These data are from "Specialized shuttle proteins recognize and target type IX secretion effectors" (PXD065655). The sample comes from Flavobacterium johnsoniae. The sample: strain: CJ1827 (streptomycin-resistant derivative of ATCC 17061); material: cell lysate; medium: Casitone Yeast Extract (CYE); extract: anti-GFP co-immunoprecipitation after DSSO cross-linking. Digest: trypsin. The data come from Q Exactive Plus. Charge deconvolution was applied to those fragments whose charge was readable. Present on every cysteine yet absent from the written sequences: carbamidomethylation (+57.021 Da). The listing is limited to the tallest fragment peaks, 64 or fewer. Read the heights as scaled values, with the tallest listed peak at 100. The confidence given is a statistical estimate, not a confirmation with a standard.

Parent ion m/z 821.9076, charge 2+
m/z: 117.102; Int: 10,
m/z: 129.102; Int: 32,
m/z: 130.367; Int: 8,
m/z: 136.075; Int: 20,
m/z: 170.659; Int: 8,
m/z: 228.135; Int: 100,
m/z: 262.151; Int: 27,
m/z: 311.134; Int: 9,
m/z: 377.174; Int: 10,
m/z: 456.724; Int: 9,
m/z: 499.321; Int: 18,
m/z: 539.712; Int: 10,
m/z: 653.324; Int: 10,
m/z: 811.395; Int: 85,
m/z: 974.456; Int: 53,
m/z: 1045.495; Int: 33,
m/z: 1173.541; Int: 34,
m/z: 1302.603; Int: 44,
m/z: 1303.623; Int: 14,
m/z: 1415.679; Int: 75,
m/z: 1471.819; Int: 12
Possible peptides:
#1 VQIEQAYGTYIDSR (99%)
Modifications: none
Calculated mass: 1641.7999 Da
Matched intensity: 73%
Backbone bonds with an ion: 8 of 13
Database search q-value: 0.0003
Organism: Flavobacterium johnsoniae
Order taken from the database: V1-Q2, E4-Q5, G8-T9, Y10-I11, S13-R14
Peak identities: 136.075 (imm Y) | 228.135 (b2) | 262.151 (y2) | 377.174 (y3) | 653.324 (y5) | 811.395 (y7) | 974.456 (y8) | 1045.495 (y9) | 1302.603 (y11) | 1415.679 (y12)